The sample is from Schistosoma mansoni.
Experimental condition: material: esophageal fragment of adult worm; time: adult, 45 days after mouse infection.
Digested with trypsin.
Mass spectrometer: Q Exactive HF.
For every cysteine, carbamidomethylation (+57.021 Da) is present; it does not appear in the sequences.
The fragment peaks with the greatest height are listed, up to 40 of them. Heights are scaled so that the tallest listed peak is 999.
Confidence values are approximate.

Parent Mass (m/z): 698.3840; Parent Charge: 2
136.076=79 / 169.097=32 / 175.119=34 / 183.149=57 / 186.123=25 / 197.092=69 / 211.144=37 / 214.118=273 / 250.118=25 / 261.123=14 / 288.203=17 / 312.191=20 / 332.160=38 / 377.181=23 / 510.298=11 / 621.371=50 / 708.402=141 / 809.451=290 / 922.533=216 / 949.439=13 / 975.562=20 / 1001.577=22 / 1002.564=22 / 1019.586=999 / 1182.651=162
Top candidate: VNYPLTSGLYLR, probability 0.99
PTMs: none | Calculated monoisotopic mass: 1394.7558 Da | Share of listed intensity explained: 95% | Residues whose order the peaks leave open: V1-N2, G8-Y10
Peak annotations: 1019.586 (y(9)); 809.451 (y(7)); 214.118 (b(2)); 922.533 (y(8)); 1182.651 (y(10)); 708.402 (y(6)); 136.076 (Y immonium); 197.092 (b(2)-NH3); 183.149 (internal PL-CO); 621.371 (y(5)); 211.144 (internal PL); 175.119 (y(1)); 186.123 (a(2)); 377.181 (b(3)); 1001.577 (y(9)-H2O); 1002.564 (y(9)-NH3); 312.191 (internal PLT); 288.203 (y(2)); 261.123 (internal YP); 510.298 (y(9) 2+)